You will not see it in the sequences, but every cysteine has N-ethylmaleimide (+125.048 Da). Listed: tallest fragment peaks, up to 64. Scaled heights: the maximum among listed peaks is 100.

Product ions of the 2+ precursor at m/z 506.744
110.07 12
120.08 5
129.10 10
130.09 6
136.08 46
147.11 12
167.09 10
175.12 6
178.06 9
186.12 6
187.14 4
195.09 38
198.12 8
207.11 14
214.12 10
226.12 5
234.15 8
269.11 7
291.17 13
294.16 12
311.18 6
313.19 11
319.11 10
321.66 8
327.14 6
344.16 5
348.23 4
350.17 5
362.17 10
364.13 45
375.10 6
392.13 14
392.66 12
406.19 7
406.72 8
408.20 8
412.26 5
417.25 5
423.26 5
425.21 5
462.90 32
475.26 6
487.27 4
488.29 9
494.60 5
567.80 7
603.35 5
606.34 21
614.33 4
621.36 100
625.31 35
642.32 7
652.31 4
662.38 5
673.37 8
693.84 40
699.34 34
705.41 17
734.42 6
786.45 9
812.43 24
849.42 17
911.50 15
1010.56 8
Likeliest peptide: YCPTYLK
Match confidence: 0.90
Explained intensity: 35%; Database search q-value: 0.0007; Residues whose order the peaks leave open: P3-T4, Y5-L6
Interpreted peaks: 129.10 (y1-18); 130.09 (y1-17); 136.08 (Y immonium); 147.11 (y1); 311.18 (y5^2+); 344.16 (int. PTY-18); 362.17 (int. PTY); 364.13 (a2); 392.13 (b2); 423.26 (y3); 425.21 (y6^2+); 475.26 (int. PTYL); 603.35 (y5-18); 621.36 (y5); 849.42 (y6)

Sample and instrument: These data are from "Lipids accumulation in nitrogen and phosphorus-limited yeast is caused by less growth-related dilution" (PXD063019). The study covers Yarrowia lipolytica and Rhodotorula toruloides. Sample details: strain: IFO0880; material: cells; method: label-free data-dependent acquisition, Orbitrap Fusion Lumos. Proteins were cut into peptides with trypsin. The spectra were recorded with HCD fragmentation.